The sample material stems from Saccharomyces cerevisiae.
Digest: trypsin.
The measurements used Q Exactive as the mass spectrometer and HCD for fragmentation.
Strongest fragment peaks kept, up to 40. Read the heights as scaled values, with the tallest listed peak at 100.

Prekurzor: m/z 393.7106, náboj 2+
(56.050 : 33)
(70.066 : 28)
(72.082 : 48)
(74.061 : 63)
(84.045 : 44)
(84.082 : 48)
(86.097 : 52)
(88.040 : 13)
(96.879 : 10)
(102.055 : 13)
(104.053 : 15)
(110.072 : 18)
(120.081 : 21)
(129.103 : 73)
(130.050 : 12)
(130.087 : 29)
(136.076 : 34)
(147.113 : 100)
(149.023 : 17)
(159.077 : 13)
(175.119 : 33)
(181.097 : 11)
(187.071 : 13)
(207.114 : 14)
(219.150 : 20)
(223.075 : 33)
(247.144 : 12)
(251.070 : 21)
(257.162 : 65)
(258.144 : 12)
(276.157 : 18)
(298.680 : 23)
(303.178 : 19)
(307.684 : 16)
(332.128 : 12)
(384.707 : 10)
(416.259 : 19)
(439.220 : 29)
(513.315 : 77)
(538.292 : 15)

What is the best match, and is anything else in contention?
GDTPIQR (99%)

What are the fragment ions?
imm P at 70.07, imm T at 74.06, imm Q-NH3 at 84.05, imm L/I at 86.10, imm D at 88.04, y1 at 175.12, y4++ at 257.16, y5-H2O++ at 298.68, y2 at 303.18, y5++ at 307.68, precursor-H2O++ at 384.71, y3 at 416.26, y4 at 513.32